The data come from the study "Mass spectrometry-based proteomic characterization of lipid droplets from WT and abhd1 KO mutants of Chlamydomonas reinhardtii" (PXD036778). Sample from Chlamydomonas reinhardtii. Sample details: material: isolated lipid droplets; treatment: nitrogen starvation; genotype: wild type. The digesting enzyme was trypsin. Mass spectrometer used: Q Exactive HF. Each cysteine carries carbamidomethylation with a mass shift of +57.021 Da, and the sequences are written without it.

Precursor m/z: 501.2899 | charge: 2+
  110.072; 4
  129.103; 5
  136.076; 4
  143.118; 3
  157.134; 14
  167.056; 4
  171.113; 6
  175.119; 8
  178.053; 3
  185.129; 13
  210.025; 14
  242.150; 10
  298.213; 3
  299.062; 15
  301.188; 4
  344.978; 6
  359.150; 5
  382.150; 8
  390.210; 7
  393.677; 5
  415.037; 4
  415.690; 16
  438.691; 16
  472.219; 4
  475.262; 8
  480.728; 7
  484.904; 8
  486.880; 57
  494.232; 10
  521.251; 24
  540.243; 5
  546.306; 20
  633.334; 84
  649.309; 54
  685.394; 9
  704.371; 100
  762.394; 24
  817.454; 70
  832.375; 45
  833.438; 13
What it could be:
  ALLASAATQR	99%
Mods: none
Calculated monoisotopic mass: 1000.5665 Da
Mass error: -1.3 ppm
Explained intensity: 44%
Bond coverage: 6 of 9
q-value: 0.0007
Measured neutral mass: 1000.565 Da
Order not fixed by the main ion series: A1-L2, A7-Q9
Marked peaks: 157.134 a2, 175.119 y1, 185.129 b2, 298.213 b3, 475.262 y4, 546.306 y5, 633.334 y6, 704.371 y7, 817.454 y8
Apparently also in the isolation window: VAAIQMTGGR/2 at m/z 502.27, with 171.113 b2, 242.150 b3, 390.210 y4, 521.251 y5, 649.309 y6, 762.394 y7